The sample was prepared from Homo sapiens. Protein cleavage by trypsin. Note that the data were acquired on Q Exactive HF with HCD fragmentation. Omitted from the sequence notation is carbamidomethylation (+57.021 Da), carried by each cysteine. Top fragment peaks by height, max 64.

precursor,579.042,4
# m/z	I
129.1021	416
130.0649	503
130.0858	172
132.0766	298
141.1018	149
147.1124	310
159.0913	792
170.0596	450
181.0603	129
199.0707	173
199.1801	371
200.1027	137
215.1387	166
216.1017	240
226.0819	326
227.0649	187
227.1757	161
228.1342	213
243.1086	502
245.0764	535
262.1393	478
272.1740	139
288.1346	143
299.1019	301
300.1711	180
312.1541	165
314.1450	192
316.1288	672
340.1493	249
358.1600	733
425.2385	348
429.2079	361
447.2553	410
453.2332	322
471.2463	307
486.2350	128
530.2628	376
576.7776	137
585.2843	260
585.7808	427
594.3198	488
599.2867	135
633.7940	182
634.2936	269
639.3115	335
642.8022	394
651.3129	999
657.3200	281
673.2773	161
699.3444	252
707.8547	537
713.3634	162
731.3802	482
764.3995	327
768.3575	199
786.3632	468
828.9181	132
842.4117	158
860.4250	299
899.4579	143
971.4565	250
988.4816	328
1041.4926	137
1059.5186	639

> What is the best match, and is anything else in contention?
EDLIWELLNQAQEHFGKDK, 0.99

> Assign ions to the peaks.
147.1124 = y1 | 262.1393 = y2 | 447.2553 = y4 | 594.3198 = y5 | 731.3802 = y6 | 860.4250 = y7 | 988.4816 = y8 | 1059.5186 = y9 | 530.2628 = y9++ | 651.3129 = y11++ | 707.8547 = y12++ | 764.3995 = y13++ | 828.9181 = y14++ | 245.0764 = b2 | 358.1600 = b3 | 471.2463 = b4 | 657.3200 = b5 | 786.3632 = b6 | 129.1021 = y1-H2O | 130.0858 = y1-NH3 | 842.4117 = y7-H2O | 971.4565 = y8-NH3 | 486.2350 = y8-NH3++ | 585.2843 = y10-H2O++ | 585.7808 = y10-NH3++ | 642.8022 = y11-NH3++ | 699.3444 = y12-NH3++ | 227.0649 = b2-H2O | 340.1493 = b3-H2O | 453.2332 = b4-H2O | 639.3115 = b5-H2O | 768.3575 = b6-H2O | 199.1801 = internal LI-CO | 200.1027 = internal QA | 227.1757 = internal LI | 228.1342 = internal LN | 243.1086 = internal NQ | 272.1740 = internal IW-CO | 288.1346 = internal WE-CO | 300.1711 = internal IW | 314.1450 = internal NQA | 316.1288 = internal WE | 159.0913 = Imm-W

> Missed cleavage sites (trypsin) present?
1, C-terminal to K17.

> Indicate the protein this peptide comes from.
Serotransferrin (TF, P02787), residues 279 to 297.

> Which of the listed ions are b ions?
b2, b3, b4, b5 and b6.